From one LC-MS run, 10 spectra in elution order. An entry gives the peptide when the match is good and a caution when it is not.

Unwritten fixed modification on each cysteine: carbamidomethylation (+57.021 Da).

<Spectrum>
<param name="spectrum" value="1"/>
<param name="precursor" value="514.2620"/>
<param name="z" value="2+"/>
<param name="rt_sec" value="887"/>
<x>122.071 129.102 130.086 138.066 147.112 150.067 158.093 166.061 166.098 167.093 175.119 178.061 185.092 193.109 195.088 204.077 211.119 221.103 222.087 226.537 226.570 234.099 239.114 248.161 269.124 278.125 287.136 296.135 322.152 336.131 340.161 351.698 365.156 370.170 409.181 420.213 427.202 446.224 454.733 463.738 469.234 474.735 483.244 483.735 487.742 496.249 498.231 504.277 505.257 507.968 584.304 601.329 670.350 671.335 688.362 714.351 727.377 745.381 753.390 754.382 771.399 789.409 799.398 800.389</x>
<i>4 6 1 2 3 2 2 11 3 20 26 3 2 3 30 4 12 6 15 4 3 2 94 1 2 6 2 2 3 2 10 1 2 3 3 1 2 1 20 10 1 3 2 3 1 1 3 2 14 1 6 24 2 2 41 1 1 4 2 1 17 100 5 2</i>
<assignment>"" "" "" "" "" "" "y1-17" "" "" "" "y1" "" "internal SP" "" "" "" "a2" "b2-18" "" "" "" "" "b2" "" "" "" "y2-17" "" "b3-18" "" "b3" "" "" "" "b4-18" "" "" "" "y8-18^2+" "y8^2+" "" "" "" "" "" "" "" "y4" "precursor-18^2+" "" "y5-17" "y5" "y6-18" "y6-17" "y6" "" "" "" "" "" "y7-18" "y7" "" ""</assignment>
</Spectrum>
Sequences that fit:
1) THTSPSIER (confident)
Backbone bonds with an ion: 6 of 8
Protein match: D-ornithine 4,5-aminomutase S subunit (Ferpe_1993, H9UEU8)
Position in protein: 44-52

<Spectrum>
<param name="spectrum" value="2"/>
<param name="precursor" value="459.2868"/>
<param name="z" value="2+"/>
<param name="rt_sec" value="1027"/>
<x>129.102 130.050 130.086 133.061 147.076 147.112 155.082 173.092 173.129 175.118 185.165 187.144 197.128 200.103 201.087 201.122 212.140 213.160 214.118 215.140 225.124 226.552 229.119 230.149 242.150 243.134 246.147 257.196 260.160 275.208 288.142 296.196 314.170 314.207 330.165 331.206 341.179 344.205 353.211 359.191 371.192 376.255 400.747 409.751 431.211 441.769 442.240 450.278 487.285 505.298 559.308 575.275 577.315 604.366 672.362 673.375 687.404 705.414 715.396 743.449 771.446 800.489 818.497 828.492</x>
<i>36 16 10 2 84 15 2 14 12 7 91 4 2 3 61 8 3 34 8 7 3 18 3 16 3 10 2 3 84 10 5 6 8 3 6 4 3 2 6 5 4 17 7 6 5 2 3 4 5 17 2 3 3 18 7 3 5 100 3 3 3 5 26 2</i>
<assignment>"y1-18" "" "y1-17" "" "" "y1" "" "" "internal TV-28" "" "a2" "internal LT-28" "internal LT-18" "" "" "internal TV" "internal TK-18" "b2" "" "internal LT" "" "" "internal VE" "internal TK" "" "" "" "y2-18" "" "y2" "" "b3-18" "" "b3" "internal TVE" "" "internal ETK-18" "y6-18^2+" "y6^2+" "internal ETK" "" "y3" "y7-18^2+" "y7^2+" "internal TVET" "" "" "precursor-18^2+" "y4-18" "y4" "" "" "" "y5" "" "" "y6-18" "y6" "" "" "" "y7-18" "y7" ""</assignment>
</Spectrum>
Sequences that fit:
1) VLTVETKK (confident)
Backbone bonds with an ion: 7 of 7
Protein match: D-aminopeptidase (Ferpe_2064, H9UF17)
Position in protein: 172-179

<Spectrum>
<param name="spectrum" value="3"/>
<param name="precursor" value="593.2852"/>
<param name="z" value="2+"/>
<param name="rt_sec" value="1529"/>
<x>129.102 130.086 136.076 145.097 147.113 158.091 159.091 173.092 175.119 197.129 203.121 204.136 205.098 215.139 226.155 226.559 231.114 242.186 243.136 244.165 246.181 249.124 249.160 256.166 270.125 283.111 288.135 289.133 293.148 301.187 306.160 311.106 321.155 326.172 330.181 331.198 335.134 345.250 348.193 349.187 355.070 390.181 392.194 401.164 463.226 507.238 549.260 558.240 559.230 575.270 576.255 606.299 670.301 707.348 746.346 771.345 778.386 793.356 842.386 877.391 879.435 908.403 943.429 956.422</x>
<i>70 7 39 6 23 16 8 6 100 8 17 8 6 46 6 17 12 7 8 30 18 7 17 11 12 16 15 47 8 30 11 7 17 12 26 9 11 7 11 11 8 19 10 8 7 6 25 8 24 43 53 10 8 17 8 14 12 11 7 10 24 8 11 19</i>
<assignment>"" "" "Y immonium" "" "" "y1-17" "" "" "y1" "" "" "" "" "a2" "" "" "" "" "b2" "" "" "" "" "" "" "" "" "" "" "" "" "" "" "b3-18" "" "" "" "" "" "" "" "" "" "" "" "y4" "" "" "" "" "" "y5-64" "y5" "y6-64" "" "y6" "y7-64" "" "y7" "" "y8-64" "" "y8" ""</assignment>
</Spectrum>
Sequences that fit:
1) EITATYNAM(ox)R (probable)
Backbone bonds with an ion: 6 of 9
Protein match: Uncharacterized protein (Ferpe_0376, H9UAH3)
Position in protein: 15-24

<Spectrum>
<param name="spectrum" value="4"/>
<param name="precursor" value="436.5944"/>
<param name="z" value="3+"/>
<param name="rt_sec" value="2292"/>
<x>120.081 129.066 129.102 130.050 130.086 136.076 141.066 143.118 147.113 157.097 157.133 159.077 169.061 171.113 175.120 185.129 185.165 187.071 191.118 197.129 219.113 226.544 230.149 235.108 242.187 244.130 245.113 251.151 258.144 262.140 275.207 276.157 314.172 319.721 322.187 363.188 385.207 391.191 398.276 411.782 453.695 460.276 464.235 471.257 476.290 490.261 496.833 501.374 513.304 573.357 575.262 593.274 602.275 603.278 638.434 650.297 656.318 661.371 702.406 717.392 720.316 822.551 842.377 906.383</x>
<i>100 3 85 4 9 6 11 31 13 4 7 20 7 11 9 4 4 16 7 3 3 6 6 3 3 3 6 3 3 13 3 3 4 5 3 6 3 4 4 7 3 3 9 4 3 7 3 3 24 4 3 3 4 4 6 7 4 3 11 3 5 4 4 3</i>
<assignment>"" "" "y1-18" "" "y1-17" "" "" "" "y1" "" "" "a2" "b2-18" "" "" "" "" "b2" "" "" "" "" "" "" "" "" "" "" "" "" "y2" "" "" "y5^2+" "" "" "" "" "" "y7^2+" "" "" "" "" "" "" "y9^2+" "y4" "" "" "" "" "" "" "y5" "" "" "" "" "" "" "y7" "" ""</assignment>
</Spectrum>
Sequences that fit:
1) EGEGIAIHILKK (confident)
Backbone bonds with an ion: 7 of 11
Protein match: ATPase with chaperone activity, ATP-binding subunit (Ferpe_0424, H9UAM1)
Position in protein: 115-126

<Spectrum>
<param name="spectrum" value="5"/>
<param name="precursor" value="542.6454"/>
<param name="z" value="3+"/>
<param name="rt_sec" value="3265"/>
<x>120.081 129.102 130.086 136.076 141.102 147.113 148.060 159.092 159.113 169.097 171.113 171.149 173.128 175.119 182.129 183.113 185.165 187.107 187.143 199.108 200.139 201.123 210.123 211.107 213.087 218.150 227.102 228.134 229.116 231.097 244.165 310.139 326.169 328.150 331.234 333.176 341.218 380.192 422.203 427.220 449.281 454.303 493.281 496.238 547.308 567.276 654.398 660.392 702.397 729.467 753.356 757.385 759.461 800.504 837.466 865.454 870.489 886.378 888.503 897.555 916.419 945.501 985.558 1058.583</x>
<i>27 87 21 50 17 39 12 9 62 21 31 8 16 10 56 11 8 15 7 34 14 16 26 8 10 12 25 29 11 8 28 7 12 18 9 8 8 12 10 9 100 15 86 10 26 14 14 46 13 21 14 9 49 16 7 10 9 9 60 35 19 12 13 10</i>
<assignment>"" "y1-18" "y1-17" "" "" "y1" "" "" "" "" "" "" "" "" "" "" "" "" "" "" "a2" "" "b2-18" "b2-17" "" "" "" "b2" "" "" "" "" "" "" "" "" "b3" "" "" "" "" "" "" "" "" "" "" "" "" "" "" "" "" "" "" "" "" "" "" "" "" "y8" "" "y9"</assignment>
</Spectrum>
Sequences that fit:
1) VQINILNEQDAIKK (probable)
Backbone bonds with an ion: 5 of 13
Protein match: Domain HDIG-containing protein (Ferpe_1269, H9UCV6)
Position in protein: 93-106

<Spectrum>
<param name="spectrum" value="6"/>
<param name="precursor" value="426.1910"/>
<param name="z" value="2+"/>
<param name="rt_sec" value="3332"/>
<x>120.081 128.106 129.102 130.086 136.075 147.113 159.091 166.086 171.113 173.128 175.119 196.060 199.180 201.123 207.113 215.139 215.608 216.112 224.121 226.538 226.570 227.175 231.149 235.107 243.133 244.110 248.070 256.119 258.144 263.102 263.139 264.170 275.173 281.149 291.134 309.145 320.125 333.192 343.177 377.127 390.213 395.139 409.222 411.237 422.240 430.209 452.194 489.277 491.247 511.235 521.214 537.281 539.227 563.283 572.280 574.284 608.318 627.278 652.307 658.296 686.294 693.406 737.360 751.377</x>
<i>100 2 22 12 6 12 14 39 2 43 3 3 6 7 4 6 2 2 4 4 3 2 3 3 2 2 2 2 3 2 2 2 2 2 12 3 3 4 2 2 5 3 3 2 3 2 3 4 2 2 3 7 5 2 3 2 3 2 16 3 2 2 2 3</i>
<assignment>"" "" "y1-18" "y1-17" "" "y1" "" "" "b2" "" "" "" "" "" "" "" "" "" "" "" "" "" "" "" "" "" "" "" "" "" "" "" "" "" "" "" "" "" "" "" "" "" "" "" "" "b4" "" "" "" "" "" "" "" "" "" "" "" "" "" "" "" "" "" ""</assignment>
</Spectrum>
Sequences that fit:
1) IGCVDCK (likely)

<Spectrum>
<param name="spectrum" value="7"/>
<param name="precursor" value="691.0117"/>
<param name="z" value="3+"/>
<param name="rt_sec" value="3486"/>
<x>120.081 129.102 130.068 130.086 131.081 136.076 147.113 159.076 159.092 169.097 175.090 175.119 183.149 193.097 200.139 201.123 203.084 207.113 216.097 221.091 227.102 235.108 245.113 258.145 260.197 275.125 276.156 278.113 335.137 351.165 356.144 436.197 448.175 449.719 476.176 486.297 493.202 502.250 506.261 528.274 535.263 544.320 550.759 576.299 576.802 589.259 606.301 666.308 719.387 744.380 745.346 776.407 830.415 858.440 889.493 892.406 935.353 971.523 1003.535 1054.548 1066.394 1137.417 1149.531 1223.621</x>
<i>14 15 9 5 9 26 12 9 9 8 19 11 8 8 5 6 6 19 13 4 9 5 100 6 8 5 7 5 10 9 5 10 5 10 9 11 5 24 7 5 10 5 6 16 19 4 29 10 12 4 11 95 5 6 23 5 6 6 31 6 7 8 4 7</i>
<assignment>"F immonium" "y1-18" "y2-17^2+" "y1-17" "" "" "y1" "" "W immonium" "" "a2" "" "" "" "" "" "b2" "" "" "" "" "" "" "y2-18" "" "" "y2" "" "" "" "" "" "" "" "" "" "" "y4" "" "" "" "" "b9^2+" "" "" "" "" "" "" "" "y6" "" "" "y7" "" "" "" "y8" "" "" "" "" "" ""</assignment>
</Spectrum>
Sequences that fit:
1) MAPIHHHFELLGWPEEK (probable)
Backbone bonds with an ion: 7 of 16
Protein match: Phospho-N-acetylmuramoyl-pentapeptide-transferase (mraY, H9UAV6)
Position in protein: 270-286

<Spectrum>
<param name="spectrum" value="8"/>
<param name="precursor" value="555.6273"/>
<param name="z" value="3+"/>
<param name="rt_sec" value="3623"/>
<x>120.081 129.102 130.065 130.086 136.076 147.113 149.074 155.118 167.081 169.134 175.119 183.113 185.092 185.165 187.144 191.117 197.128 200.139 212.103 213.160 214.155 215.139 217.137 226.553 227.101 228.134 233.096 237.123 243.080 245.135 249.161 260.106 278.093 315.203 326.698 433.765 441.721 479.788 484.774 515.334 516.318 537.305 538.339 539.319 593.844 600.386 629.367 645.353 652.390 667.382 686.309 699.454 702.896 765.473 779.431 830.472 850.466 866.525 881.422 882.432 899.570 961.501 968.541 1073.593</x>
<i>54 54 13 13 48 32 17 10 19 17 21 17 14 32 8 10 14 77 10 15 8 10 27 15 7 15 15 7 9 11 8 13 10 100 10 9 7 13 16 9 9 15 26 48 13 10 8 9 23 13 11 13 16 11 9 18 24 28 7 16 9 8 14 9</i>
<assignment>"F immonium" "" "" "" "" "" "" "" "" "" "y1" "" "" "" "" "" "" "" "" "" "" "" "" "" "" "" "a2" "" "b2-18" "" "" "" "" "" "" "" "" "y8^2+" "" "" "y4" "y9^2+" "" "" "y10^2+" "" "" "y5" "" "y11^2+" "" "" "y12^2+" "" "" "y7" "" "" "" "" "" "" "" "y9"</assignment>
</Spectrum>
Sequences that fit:
1) EMAFIDKGKEILDR (confident)
Backbone bonds with an ion: 9 of 13
Protein match: Translation initiation factor IF-3 (infC, H9UA51)
Position in protein: 109-122

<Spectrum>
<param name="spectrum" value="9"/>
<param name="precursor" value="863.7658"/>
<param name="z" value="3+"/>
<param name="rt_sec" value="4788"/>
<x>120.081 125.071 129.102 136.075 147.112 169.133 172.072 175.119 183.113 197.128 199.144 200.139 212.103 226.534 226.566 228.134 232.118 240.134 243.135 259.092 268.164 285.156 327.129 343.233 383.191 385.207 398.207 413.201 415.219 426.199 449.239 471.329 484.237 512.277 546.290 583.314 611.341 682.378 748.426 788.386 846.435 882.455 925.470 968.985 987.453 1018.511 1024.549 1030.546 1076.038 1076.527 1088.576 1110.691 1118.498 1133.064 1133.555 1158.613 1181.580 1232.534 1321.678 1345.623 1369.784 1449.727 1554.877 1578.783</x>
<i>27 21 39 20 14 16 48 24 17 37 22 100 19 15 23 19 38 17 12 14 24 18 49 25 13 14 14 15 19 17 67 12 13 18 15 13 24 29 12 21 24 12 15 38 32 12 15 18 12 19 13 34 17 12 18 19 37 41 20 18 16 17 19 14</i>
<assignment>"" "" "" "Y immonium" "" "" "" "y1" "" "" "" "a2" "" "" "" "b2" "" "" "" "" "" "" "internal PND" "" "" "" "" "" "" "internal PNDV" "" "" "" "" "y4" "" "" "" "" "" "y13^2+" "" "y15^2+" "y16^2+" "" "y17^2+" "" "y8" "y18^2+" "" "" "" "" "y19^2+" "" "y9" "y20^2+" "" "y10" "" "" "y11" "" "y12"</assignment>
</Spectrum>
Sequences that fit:
1) NLPNDVSSALEQYQNEKIELER (confident)
Backbone bonds with an ion: 14 of 21
Protein match: Rad50/SbcC-type AAA domain-containing protein (Ferpe_0566, H9UB07)
Position in protein: 428-449

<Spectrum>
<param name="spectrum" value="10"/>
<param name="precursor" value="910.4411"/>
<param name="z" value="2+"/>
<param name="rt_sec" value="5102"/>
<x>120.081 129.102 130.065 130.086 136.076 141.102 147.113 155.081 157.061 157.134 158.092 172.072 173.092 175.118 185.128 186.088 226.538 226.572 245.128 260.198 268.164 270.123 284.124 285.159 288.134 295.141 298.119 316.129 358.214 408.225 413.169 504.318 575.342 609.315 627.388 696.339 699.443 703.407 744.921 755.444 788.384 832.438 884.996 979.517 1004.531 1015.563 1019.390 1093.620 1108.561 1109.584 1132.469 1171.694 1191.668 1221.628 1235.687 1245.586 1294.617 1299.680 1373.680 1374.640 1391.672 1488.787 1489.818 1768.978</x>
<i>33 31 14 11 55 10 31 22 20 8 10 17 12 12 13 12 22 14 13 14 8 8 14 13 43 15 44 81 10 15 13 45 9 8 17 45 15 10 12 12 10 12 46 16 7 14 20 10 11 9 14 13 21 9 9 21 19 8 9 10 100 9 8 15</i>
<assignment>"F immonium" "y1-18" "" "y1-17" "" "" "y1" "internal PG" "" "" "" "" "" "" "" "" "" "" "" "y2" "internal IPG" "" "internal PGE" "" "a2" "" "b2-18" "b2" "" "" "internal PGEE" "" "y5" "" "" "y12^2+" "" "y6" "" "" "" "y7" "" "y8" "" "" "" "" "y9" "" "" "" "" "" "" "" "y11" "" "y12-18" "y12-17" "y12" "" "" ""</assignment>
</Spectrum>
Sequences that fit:
1) EWIPGEEFEQSDLIK (confident)
Backbone bonds with an ion: 10 of 14
Protein match: Transcription termination/antitermination protein NusA (nusA, H9UC04)
Position in protein: 165-179

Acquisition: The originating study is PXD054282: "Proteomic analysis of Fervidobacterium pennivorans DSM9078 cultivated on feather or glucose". Sample from Fervidobacterium pennivorans DSM 9078. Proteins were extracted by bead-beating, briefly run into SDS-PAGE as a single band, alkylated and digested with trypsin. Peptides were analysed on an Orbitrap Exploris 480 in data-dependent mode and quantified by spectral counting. Recorded for this sample: strain: DSM 9078; genome: CP003260. Protease used: trypsin. The instrument in this experiment was Orbitrap Exploris 480.